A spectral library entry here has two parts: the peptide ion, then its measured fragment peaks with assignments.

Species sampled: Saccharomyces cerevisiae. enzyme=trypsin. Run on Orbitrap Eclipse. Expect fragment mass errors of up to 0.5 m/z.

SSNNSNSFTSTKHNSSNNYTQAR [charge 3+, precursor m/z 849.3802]
289.06 5 b3
356.09 4 y3-18
461.22 4
473.94 4
475.48 4
509.25 4
514.71 10
534.22 6
538.94 4
552.21 7
563.61 5
568.10 4
569.67 5
599.82 14
630.19 6
632.19 11
637.18 6
638.42 9 y5
646.29 19 y11(2+)
646.77 7
651.50 7
696.80 8 b13(2+)
703.29 9
721.16 9
751.28 51
751.80 22 y13-18(2+)
752.27 32
785.22 48
800.14 35
800.66 50
801.35 100
818.35 28
831.43 77
832.46 78
838.23 27 b8
892.33 7
916.96 5
928.65 8 y16(2+)
929.44 6
936.58 9
953.41 7 y8
959.28 7
972.65 9
979.82 7
1010.61 5
1028.94 12 y18(2+)
1029.49 16
1029.96 6
1040.57 7 y9
1041.56 6
1072.43 26 y19(2+)
1073.06 15
1073.61 18
1129.55 19 y20(2+)
1130.10 8
1134.24 5
1149.08 8
1150.95 14 b21(2+)
1151.66 7
1154.56 5 y10
1186.87 13 y21(2+) or b22(2+)
1187.94 4
1291.63 11 y11
1294.52 3
Certainty: 99%